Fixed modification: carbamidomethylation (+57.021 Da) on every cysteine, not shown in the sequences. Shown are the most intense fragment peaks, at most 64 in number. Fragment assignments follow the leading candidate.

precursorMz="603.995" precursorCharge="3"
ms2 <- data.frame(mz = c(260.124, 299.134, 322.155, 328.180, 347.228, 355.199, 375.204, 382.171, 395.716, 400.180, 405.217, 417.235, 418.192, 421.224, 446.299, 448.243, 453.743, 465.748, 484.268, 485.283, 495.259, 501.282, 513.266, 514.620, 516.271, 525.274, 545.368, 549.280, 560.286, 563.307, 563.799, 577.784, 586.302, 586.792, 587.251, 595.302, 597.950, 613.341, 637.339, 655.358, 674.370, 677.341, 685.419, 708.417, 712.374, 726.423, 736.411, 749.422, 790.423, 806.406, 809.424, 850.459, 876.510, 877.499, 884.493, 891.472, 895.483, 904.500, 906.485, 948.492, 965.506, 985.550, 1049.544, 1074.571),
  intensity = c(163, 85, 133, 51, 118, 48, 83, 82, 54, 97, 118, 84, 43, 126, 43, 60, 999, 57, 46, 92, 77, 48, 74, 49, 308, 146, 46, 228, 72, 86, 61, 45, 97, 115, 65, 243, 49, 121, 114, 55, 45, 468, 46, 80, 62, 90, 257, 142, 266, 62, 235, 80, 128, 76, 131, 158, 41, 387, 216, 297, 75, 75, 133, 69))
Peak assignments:
501.282 → y5
655.358 → y7 +PG
328.180 → y7^2
712.374 → y8 +G
809.424 → y9 +P
405.217 → y9^2
906.485 → y10 +P
453.743 → y10^2
1074.571 → y12 +PA
637.339 → b7
736.411 → b8 +V
417.235 → b9^2 +P
904.500 → b10 +A
549.280 → b6-NH3
708.417 → a8
876.510 → a10
299.134 → GPGS internal
First choice: SGRPPAAVPAPPGPGSAPAR
ID confidence: very likely, 90%
Formula: C79H128N26O23 | Explained intensity: 39% | Bonds covered: 8 of 19 | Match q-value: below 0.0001 | Neutral mass: 1808.963 Da | Residues whose order the peaks leave open: S1-A7, P14-G15, S16-R20
Likely co-fragmented peptide: SATGTLQQVM[Oxidation]R (2+, m/z 604.31): b3 260.124, y2 322.155, b5 418.192, y3 421.224, y5 677.341, y6 790.423, y7 891.472, y8 948.492, y9 1049.544

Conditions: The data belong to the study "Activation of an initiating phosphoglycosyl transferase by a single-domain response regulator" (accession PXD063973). The sample was prepared from Myxococcus xanthus DK 1622. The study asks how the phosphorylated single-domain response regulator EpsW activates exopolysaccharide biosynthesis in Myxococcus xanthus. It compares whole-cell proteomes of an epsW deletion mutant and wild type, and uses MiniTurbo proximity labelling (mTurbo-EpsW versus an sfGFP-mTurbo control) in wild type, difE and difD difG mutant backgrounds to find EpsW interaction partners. Recorded for this sample: strain: DK1622 background; material: cells. Enzymatic digestion was performed using trypsin. Instrument and fragmentation method: Orbitrap Exploris 480, HCD.